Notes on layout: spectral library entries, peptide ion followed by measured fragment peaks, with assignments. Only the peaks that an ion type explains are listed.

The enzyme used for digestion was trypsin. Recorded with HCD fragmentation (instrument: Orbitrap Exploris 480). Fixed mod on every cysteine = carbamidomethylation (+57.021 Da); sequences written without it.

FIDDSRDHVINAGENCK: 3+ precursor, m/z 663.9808
110.071(12) (immonium H)
120.081(74) (immonium F)
129.102(30) (y1-18)
130.086(5) (y1-17)
133.043(4) (immonium C(cam))
147.112(11) (y1)
233.165(81) (a2)
261.160(16) (b2)
275.081(6) (NC internal)
307.143(10) (y2)
350.218(5) (HVI internal)
421.186(12) (y3)
493.720(67) (b8^2+)
543.254(42) (b9^2+)
599.795(13) (b10^2+)
607.249(22) (y5)
614.951(4) (y16^3+)
657.968(8) (parent-18^3+)
658.302(13) (parent-17^3+)
678.286(22) (y6)
692.335(8) (b12^2+)
750.355(23) (y13^2+)
775.300(8) (y7-17)
785.368(6) (b14^2+)
792.330(60) (y7)
799.352(4) (y14-17^2+)
807.865(15) (y14^2+)
842.390(5) (b15^2+)
849.368(8) (b7)
856.379(8) (y15-18^2+)
856.869(16) (y15-17^2+)
865.381(100) (y15^2+)
905.414(46) (y8)
921.924(21) (y16^2+)
986.433(35) (b8)
1004.484(7) (y9)
1085.498(11) (b9)
1141.547(4) (y10)
1198.594(4) (b10)
Match confidence: good, 90%

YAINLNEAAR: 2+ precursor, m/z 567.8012
102.055(4) (immonium E)
136.076(69) (immonium Y)
157.133(12) (AI-28 internal)
158.094(3) (y1-17)
175.119(22) (y1)
185.128(5) (AI internal)
200.139(7) (IN-28 internal)
207.113(51) (a2)
228.134(15) (IN internal)
235.107(57) (b2)
246.155(4) (y2)
299.172(5) (AIN internal)
317.190(7) (y3)
348.194(4) (b3)
442.234(3) (y8-17^2+)
445.207(4) (b4-17)
446.236(9) (y4)
450.748(4) (y8^2+)
462.236(5) (b4)
543.252(3) (y5-17)
559.289(4) (parent-17^2+)
560.278(40) (y5)
673.362(40) (y6)
770.380(10) (y7-17)
787.405(100) (y7)
883.469(6) (y8-17)
900.490(57) (y8)
971.526(24) (y9)
Match confidence: firm, 99%